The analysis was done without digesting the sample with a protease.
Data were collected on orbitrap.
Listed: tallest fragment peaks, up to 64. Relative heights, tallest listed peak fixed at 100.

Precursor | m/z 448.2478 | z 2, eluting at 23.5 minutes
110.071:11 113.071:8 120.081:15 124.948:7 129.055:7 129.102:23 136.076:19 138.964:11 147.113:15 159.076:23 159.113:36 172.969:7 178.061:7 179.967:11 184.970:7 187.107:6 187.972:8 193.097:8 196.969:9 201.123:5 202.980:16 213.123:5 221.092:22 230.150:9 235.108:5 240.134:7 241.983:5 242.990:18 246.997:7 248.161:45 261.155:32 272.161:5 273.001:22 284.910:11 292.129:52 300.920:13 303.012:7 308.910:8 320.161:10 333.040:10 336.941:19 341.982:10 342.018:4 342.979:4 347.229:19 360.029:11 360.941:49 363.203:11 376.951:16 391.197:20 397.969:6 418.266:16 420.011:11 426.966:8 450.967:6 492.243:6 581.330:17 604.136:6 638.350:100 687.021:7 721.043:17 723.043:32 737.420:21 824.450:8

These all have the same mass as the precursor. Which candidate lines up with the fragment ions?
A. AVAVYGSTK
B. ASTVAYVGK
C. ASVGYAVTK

ASVGYAVTK, candidate C.

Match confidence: very high
Assigned peaks: y6 = 638.350, internal GYA = 292.129, y2 = 248.161, y1-18 = 129.102, b2 = 159.076, y7 = 737.420, internal VGYA = 391.197, y3 = 347.229, Y immonium = 136.076, y5 = 581.330, y4 = 418.266, y1 = 147.113, internal VGY = 320.161, a3 = 230.150, y8 = 824.450, b3-18 = 240.134, y4-17^2 = 201.123, internal AVT = 272.161